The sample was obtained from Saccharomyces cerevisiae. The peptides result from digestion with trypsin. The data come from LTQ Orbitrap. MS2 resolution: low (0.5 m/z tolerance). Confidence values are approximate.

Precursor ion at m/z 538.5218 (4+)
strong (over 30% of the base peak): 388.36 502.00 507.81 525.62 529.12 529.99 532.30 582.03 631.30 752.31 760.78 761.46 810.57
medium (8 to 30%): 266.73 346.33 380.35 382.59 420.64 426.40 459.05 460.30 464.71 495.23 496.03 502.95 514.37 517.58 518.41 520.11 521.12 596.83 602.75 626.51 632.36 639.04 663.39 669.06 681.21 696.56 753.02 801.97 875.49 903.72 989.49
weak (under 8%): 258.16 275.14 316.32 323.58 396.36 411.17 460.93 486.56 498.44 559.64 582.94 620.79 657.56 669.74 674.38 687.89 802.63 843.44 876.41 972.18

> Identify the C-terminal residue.
K, that is, lysine.

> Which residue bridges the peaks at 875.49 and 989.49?
Spacing 114.00 -> asparagine (N), residue mass 114.04.

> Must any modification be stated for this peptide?
Yes, carbamidomethylation on C8.

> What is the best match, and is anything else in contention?
KGHPIIIC(cam)NENDEVWAQK, confident

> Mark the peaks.
275.14 = y(2); 346.33 = y(3); 532.30 = y(4); 631.30 = y(5); 316.32 = y(5)^2; 875.49 = y(7); 989.49 = y(8); 380.35 = b(7)^2; 517.58 = b(9)^2; 582.03 = b(10)^2; 388.36 = b(10)^3; 639.04 = b(11)^2; 696.56 = b(12)^2; 507.81 = b(13)^3; 903.72 = b(15)^2; 514.37 = y(4)-H2O; 760.78 = y(6) or b(13)^2; 632.36 = y(5)+i; 876.41 = y(7)+i

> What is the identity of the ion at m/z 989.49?
m/z: 989.49 | Ion: y(8) | Description: the last 8 residues (NDEVWAQK), charge 1+

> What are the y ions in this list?
y2, y3, y4, y5, y7 and y8.

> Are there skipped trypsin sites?
1 altogether: after K1.

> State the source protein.
Glutamine--fructose-6-phosphate aminotransferase [isomerizing] (GFA1, P14742), residues 645 to 662.